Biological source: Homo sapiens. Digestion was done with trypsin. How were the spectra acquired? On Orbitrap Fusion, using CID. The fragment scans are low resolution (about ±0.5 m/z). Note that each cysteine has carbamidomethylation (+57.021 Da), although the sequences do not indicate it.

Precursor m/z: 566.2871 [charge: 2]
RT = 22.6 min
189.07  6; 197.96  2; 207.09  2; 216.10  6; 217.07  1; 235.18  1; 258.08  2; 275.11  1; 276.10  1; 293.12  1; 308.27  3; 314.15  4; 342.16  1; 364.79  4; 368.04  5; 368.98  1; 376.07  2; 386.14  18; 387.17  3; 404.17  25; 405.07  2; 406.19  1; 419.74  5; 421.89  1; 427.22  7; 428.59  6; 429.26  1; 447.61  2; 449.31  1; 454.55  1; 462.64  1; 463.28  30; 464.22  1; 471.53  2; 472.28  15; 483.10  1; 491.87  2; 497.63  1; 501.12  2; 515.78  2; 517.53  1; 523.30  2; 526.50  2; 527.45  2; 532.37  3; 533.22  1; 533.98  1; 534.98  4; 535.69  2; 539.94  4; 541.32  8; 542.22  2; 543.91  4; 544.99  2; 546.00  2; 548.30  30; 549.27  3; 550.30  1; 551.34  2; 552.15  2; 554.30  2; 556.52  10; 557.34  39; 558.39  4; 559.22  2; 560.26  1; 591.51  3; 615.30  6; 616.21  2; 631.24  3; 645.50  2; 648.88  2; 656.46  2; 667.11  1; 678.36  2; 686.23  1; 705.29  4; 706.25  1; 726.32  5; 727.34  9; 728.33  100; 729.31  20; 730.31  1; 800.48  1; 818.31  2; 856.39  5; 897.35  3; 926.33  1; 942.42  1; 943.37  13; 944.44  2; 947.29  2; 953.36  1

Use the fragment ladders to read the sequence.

Taking the precursor at m/z 566.2871 with its charge of 2+, we get a neutral mass of 1130.560 Da.

y series, reading in from the C-terminus, initial value water plus a proton (19.018):
y? 314.15: +295.13 = residues left unassigned
y? 427.22: +113.07 = L/I
y? 631.24: +204.02 = a mass that would fit F + G, or G + M(+15.99)
y? 728.33: +97.09 = P
y? 856.39: +128.06 = K/Q
y? 943.37: +86.98 = S
Subtract the last y ion from the whole peptide (MH+): 188.20 = a mass that would fit G + M, or S + T

b series, N-terminal end first, starting from the mass of a proton (1.007):
b2 189.07: +188.06 = a mass that would fit G + M, or S + T
b4 404.17: +215.10 = a mass that would fit K/Q + S, or N + T
b5 501.12: +96.95 = P
b7 705.29: +204.17 = a mass that would fit F + G, or G + M(+15.99)
b8 818.31: +113.02 = L/I
b9 947.29: +128.98 = E
Gap from the last b ion to MH+ - H2O: 166.27 = residues left unassigned

Combined: {188.06}S(K/Q)P{204.17}LE{166.27}. These steps give only the mass of each gap. L = Leu or Ile.

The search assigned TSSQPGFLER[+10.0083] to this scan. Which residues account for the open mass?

TS weighs 188.080, for the gap of 188.06.
GF weighs 204.090, for the gap of 204.17.
R[+10.0083] weighs 166.109, for the gap of 166.27.
Total: 1130.560 Da calculated, 1130.560 Da from the precursor.

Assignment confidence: firm
Annotated peaks: 314.15 (y(2)), 427.22 (y(3)), 631.24 (y(5)), 728.33 (y(6)), 364.79 (y(6)++), 856.39 (y(7)), 943.37 (y(8)), 472.28 (y(8)++), 515.78 (y(9)++), 189.07 (b(2)), 404.17 (b(4)), 501.12 (b(5)), 705.29 (b(7)), 818.31 (b(8)), 947.29 (b(9)), 463.28 (y(8)-H2O++), 258.08 (b(3)-H2O), 386.14 (b(4)-H2O), 557.34 (prec-H2O++), 405.07 (b(4) isotope), 706.25 (b(7) isotope), 729.31 (y(6) isotope), 944.44 (y(8) isotope)